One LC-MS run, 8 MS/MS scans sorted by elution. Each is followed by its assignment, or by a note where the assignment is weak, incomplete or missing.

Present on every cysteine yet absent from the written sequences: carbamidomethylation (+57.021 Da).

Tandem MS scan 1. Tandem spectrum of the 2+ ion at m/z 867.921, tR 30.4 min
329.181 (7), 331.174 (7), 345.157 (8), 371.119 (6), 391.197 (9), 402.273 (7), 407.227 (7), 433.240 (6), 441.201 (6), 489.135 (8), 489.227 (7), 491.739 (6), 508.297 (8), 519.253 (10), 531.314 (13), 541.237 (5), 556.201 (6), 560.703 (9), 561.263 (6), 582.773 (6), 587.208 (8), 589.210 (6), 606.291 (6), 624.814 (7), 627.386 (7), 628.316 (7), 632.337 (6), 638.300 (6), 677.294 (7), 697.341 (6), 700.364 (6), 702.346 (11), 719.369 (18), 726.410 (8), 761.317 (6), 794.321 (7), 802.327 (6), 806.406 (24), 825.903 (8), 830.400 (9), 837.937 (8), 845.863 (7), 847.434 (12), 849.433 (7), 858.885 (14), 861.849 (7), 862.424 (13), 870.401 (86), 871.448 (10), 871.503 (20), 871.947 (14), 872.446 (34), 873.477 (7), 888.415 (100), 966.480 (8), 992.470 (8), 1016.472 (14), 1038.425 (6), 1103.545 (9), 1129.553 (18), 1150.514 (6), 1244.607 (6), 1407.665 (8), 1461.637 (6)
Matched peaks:
ion	m/z
y(8)	888.415
y(9)	1016.472
y(10)	1129.553
b(3)	329.181
b(5)	606.291
b(6)	719.369
b(7)	847.434
y(8)-H2O	870.401
b(6)-NH3	702.346
b(7)-NH3	830.400
internal-IYN	391.197
internal-QIYN	519.253
Suggested sequence: SQIYNLQPSQQDASR
Est. probability: 0.90
Stretches of unproven order: S1-I3, Y4-N5, P8-R15

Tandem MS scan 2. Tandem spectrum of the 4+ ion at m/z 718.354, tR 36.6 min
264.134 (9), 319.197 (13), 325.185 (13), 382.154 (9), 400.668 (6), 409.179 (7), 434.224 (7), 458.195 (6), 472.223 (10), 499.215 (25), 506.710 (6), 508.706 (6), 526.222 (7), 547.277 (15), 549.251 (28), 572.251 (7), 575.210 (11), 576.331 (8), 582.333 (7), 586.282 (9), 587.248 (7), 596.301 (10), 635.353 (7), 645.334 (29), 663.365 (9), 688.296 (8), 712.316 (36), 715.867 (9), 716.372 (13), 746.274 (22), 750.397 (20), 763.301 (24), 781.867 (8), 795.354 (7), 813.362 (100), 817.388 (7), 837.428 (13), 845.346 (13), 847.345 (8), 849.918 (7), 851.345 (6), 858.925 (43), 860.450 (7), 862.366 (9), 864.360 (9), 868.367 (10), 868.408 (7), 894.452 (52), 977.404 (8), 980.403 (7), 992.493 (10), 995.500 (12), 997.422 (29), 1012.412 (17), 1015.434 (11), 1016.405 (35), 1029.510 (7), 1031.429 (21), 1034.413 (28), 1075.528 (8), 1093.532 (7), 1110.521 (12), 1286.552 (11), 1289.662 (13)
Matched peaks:
ion	m/z
y(3)	319.197
y(6)	576.331
y(7)	663.365
y(8)	750.397
y(9)	837.428
y(10)	894.452
y(11)	995.500
y(12)	1110.521
b(5)	582.333
b(9)	992.493
b(10)	1093.532
b(10)++	547.277
b(12)	1289.662
b(12)++	645.334
b(10)-H2O	1075.528
internal-PIN	325.185
internal-PINM[+15.9949]	472.223
internal-PINM[+15.9949]D	587.248
internal-PINM[+15.9949]DT	688.296
Suggested sequence: LFAIHHDSATPVPINM[+15.9949]DTGSSSSGITAK
Est. probability: 0.90
Stretches of unproven order: L1-H5, H6-A9, P11-V12, P13-M16, S23-I25, T26-K28

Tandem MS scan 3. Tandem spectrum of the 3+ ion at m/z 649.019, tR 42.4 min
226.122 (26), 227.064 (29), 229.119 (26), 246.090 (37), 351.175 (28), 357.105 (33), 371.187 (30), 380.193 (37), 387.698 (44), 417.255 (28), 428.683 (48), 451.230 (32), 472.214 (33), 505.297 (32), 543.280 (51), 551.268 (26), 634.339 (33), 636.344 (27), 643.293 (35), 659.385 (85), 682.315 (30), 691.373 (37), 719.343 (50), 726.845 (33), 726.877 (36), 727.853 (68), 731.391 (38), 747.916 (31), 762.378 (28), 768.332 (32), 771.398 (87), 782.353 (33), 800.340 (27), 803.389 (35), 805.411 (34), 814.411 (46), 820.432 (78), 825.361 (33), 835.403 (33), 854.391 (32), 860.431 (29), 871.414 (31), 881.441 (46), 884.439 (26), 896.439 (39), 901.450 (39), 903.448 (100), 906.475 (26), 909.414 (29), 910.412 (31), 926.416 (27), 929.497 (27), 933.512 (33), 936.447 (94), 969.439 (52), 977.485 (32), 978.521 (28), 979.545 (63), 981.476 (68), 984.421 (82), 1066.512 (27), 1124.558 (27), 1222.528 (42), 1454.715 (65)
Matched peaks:
ion	m/z
y(5)	505.297
y(6)	634.339
y(7)	771.398
y(13)++	691.373
y(14)++	747.916
b(3)	380.193
b(4)	451.230
b(4)++	226.122
b(8)	820.432
b(9)	933.512
y(8)-H2O	881.441
b(7)-H2O	731.391
Suggested sequence: ELHALANALLQHETLSGK
Est. probability: 0.90
Stretches of unproven order: E1-H3, A6-A8, L10-Q11, T14-K18

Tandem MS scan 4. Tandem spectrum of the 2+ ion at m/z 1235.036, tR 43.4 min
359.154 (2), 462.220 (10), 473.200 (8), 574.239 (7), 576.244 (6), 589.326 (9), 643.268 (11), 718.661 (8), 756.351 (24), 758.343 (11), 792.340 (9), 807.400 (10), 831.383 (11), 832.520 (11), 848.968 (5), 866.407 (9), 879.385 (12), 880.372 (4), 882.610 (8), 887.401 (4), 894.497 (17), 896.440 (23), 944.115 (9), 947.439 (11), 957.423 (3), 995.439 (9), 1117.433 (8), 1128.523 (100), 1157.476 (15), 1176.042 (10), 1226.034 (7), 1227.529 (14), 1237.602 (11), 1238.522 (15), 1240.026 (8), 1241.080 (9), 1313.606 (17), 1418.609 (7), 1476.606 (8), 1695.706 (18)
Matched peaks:
ion	m/z
y(4)	462.220
y(7)	792.340
y(8)	879.385
y(12)	1418.609
y(15)	1695.706
b(4)	359.154
b(5)	473.200
b(6)	574.239
b(9)	831.383
b(13)	1313.606
y(11)-NH3	1238.522
b(7)-H2O	643.268
b(8)-H2O	756.351
prec-H2O++	1226.034
Suggested sequence: DAATNTSLGYGYVNYSNTDDAEK
Est. probability: 0.90
Stretches of unproven order: D1-T4, S7-L8, Y10-G11, Y12-V13, N14-Y15, N17-D19, D20-K23

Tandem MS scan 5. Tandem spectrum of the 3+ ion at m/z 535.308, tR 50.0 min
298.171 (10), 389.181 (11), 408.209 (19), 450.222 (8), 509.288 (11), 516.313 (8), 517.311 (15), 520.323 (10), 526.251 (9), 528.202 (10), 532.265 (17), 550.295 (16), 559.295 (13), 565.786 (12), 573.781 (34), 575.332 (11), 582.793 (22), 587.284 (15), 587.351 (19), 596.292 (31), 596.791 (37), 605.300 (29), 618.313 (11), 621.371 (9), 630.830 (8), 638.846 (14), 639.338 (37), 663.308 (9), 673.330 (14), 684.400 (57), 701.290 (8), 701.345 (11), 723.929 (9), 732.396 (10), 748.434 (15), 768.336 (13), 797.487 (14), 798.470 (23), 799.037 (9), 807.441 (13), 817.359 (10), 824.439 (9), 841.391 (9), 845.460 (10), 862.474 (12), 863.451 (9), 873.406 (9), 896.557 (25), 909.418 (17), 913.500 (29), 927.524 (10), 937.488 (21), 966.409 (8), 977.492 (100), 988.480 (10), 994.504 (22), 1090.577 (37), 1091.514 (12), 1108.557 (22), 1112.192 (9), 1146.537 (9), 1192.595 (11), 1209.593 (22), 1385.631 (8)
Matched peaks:
ion	m/z
y(4)	516.313
y(5)	587.351
y(6)	684.400
y(7)	797.487
y(8)	896.557
y(9)++	517.311
b(8)	807.441
b(10)++	509.288
Suggested sequence: TGLGLEHVLPAVIER
Est. probability: 0.90
Stretches of unproven order: T1-E6, V12-R15

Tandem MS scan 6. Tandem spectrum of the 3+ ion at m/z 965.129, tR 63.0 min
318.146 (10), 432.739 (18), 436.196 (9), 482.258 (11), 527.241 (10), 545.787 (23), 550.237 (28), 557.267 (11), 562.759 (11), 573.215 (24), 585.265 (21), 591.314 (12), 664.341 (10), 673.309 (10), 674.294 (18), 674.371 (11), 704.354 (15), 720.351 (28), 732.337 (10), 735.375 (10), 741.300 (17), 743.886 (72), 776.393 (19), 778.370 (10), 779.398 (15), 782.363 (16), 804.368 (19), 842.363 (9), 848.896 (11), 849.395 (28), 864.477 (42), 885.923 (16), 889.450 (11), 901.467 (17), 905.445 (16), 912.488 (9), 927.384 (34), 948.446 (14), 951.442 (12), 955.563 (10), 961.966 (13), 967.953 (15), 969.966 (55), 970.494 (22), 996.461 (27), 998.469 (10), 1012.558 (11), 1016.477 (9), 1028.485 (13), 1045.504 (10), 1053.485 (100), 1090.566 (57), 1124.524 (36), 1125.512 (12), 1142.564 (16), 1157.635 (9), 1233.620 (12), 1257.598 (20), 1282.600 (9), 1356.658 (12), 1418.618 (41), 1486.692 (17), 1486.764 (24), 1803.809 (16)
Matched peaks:
ion	m/z
y(8)	864.477
y(8)++	432.739
y(10)	1090.566
y(10)++	545.787
y(13)++	704.354
y(17)++	948.446
y(19)++	1045.504
b(8)	804.368
b(10)	998.469
b(14)	1486.692
b(17)	1803.809
b(6)-NH3	673.309
Suggested sequence: LPFQGM[+15.9949]GGPPPPFM[+15.9949]GPYPEPPPPFGPR
Est. probability: 0.60
Runners-up: another sequence or form, 0.40

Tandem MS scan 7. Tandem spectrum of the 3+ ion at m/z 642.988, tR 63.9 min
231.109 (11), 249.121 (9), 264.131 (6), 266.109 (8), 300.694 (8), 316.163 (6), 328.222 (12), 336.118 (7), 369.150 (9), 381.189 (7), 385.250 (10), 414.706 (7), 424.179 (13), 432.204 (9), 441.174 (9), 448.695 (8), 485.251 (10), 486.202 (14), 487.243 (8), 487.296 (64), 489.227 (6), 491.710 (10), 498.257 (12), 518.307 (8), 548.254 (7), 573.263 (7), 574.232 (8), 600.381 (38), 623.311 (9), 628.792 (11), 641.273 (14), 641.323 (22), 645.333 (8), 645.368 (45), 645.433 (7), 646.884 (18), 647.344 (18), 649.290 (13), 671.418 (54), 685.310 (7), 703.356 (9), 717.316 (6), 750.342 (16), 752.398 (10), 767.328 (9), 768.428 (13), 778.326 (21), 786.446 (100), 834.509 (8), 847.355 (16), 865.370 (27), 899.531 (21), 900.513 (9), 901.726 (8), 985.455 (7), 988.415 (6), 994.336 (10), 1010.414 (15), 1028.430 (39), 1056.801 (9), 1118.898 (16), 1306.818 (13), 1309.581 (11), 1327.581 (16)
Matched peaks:
ion	m/z
y(4)	487.296
y(5)	600.381
y(5)++	300.694
y(6)	671.418
y(7)	786.446
y(8)	899.531
b(6)	649.290
b(7)	778.326
b(8)	865.370
b(9)	1028.430
b(12)	1327.581
y(7)-H2O	768.428
b(8)-H2O	847.355
b(8)-H2O++	424.179
b(9)-H2O	1010.414
b(12)-H2O	1309.581
a(7)	750.342
Suggested sequence: GPHEDLESYLDAIAQLR
Est. probability: 0.99
Stretches of unproven order: G1-L6, A14-R17

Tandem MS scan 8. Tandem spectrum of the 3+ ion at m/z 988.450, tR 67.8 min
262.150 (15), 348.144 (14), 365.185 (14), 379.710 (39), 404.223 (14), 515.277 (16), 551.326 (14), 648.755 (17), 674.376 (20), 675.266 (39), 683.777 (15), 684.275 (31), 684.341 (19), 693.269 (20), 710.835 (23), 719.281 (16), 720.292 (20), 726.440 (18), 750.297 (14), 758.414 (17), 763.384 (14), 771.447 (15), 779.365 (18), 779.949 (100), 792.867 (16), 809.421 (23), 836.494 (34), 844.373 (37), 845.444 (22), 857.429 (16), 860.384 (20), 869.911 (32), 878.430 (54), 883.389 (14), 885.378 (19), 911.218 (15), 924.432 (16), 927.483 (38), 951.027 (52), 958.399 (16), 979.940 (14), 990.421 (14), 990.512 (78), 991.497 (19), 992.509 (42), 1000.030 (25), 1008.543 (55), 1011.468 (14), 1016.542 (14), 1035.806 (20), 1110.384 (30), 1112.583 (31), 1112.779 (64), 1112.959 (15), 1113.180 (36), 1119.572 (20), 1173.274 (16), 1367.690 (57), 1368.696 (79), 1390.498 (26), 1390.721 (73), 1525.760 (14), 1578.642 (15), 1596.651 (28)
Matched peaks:
ion	m/z
y(2)	262.150
y(4)	404.223
y(7)	809.421
y(12)	1367.690
y(12)++	684.341
y(14)	1525.760
y(14)++	763.384
b(6)	693.269
b(7)	750.297
b(16)	1596.651
b(6)-H2O	675.266
b(16)-H2O	1578.642
y(12) iso1	1368.696
Suggested sequence: M[+15.9949]SDETIGCSLADAASAPAYLNYLEAASR
Est. probability: 0.90
Stretches of unproven order: M1-I6, C8-A14, S15-A16, P17-N21, Y22-E24, S27-R28

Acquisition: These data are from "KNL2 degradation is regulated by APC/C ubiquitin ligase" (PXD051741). organism=Arabidopsis thaliana. Sample conditions: extract: IgG bead affinity purification, in-gel tryptic digest. Proteins were proteolysed with trypsin. MS used: maXis.